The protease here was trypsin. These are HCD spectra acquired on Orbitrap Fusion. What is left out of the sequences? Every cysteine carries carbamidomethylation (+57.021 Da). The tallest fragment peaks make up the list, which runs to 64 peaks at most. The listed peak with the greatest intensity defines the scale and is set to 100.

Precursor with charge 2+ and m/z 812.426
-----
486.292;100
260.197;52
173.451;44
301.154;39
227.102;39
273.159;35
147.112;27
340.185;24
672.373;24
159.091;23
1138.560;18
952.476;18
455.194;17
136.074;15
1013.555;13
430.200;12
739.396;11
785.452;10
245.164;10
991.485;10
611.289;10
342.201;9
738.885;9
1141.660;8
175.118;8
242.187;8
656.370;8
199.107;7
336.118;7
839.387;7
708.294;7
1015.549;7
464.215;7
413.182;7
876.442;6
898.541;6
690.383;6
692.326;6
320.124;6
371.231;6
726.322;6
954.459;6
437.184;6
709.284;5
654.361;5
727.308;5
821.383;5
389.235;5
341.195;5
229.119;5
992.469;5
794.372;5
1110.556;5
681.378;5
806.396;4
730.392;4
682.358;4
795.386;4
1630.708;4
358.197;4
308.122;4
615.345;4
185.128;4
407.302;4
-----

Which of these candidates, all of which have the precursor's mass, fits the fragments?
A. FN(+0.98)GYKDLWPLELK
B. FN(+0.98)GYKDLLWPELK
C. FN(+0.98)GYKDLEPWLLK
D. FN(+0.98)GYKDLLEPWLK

B fits best. Matching the b and y ions to the spectrum gives 13 for A, 17 for B, 12 for C and 14 for D.

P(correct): 0.99
Assignments: 136.074 -> Y immonium, 147.112 -> y1+, 159.091 -> W immonium, 199.107 -> internal-PE-CO, 227.102 -> internal-PE, 229.119 -> internal-DL, 242.187 -> y2-H2O+, 260.197 -> y2+, 320.124 -> b3+, 336.118 -> internal-N(+0.98)GY, 340.185 -> internal-PEL, 342.201 -> internal-DLL, 371.231 -> y3-H2O+, 389.235 -> y3+, 413.182 -> internal-WPE, 464.215 -> internal-N(+0.98)GYK, 486.292 -> y4+, 611.289 -> b5+, 654.361 -> y5-H2O+, 672.373 -> y5+, 681.378 -> y11++, 708.294 -> b6-H2O+, 709.284 -> b6-NH3+, 726.322 -> b6+, 738.885 -> y12++, 785.452 -> y6+, 821.383 -> b7-H2O+, 839.387 -> b7+, 898.541 -> y7+, 952.476 -> b8+, 1013.555 -> y8+, 1110.556 -> a9+, 1138.560 -> b9+, 1141.660 -> y9+